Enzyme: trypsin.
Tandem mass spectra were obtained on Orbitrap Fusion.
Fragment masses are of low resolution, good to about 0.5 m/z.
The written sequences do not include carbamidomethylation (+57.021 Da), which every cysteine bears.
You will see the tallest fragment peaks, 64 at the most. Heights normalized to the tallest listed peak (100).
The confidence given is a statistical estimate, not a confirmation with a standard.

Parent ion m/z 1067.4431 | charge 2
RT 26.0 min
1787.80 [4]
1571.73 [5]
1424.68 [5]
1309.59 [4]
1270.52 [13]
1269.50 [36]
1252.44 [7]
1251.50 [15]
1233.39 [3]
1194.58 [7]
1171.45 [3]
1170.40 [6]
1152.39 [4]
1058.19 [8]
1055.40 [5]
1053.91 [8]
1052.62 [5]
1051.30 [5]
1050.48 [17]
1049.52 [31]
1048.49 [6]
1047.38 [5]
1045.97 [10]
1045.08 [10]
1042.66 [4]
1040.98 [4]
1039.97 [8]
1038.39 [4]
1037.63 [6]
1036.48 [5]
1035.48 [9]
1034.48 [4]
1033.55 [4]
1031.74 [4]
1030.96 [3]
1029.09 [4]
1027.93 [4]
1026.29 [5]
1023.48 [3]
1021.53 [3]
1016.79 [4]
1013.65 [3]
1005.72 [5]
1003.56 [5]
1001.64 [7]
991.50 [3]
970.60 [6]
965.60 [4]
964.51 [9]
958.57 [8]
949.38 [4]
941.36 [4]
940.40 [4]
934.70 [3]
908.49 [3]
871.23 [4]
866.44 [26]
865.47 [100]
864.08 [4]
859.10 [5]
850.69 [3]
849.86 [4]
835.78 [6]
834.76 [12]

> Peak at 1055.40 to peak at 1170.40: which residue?
Gap of 115.00 observed, consistent with residue mass 115.03 for aspartate (D).

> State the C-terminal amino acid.
Lysine, written K.

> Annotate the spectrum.
y7 = 865.47, y7 13C = 866.44, b8 = 940.40, y16 2+ = 958.57, y8 = 964.51, y8 13C = 965.60, b9 = 1055.40, b10-H2O = 1152.39, b10 = 1170.40, b10 13C = 1171.45, y10 = 1194.58, b11-H2O = 1251.50, b11 = 1269.50, b11 13C = 1270.52, y11 = 1309.59, y12 = 1424.68, y13 = 1571.73, y15 = 1787.80

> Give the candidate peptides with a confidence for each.
FAQSEM[Oxidation]DDDDVPEDTIYK
Posterior probability: 0.99

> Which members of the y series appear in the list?
y7, y8, y10, y11, y12, y13, y15 and y16.

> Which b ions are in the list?
b8, b9, b10 and b11.

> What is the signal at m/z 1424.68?
The peak at m/z 1424.68 is assigned to y12, which represents the last 12 residues (DDDDVPEDTIYK), charge 1+.

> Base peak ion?
mz=865.47; ion=y7; description=the last 7 residues (PEDTIYK), charge 1+